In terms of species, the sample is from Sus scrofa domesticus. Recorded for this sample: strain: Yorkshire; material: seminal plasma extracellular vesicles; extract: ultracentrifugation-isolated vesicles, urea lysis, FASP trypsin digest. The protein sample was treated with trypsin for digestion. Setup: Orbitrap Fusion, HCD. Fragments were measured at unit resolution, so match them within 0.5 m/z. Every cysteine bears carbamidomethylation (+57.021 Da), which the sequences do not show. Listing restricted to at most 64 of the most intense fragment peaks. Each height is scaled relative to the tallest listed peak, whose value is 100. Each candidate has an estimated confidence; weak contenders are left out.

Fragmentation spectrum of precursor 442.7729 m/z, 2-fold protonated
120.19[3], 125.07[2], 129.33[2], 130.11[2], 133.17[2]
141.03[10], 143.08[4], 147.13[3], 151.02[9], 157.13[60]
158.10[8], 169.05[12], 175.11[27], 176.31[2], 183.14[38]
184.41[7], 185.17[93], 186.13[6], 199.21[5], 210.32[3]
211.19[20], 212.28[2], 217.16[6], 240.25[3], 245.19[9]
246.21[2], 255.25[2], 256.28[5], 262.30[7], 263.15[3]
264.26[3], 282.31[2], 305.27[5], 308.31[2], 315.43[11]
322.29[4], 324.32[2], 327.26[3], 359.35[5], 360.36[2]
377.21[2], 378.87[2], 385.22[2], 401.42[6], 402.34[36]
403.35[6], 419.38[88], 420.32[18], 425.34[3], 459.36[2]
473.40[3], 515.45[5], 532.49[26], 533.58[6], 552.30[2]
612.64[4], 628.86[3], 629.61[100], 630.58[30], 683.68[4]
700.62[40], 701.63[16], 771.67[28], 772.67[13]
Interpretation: LAAPLPFR
ID confidence: secure, 99%
Chemical formula: C43H69N11O9 | Bond coverage: 7 of 7 | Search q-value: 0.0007 | Order taken from the database: none
Peak annotations: 629.61 (y5); 185.17 (b2); 419.38 (y3); 157.13 (a2 or y1-H2O); 700.62 (y6); 402.34 (y3-NH3); 630.58 (y5 M+1); 771.67 (y7); 175.11 (y1); 532.49 (y4); 420.32 (y3 M+1); 701.63 (y6 M+1); 772.67 (y7 M+1); 315.43 (y5++); 533.58 (y4 M+1); 401.42 (y3-H2O); 403.35 (y3-NH3 M+1); 256.28 (b3); 515.45 (y4-NH3); 305.27 (y2-NH3); 322.29 (y2); 120.19 (immonium F)